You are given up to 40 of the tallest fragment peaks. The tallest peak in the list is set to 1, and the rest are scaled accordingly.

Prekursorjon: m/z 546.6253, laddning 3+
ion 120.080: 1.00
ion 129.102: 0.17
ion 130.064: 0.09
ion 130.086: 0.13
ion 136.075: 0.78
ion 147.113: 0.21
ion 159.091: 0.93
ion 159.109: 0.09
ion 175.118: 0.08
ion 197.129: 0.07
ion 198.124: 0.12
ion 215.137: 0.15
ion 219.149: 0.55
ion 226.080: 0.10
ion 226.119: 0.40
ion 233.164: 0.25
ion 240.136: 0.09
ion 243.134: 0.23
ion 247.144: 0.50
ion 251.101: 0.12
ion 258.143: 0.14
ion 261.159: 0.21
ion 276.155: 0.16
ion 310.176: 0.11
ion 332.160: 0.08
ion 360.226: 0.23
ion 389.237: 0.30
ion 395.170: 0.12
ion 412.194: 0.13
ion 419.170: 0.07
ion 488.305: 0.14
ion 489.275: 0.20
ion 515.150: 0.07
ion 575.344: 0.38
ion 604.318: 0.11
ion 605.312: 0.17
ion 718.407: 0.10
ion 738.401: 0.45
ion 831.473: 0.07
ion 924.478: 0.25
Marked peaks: y1 +K (147.113); y2 +E (276.155); y3 +L (389.237); y4 +V (488.305); y5 +S (575.344); y6 +Y (738.401); y7 +W (924.478); b2 +VF (247.144); b3 +L (360.226); b4 +E (489.275); y1-H2O (129.102); y1-NH3 (130.086); y2-H2O (258.143); a2 (219.149); int PQ-CO (198.124); int LE-CO (215.137); int PQ (226.119); int FL-CO (233.164); int LE (243.134); int YS (251.101); int FL (261.159); int PQW (412.194); immonium F (120.080); immonium Y (136.075); immonium W (159.091)
First choice: VFLEPQWYSVLEK (0.99)
Elemental formula: C80H116N16O21
Precursor error: +2.4 ppm
Intensity explained: 85%
Protein: Low affinity immunoglobulin gamma Fc region receptor III-B (FCGR3B, O75015)
Residues: 28-40
Taxon: Homo sapiens
Cleavage: one end was not made by the enzyme

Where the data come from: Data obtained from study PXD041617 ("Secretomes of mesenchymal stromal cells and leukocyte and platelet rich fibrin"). This one is from Homo sapiens. The proteins had been digested by trypsin. Mass spectrometer: LTQ Orbitrap Elite. Fragmentation method: HCD.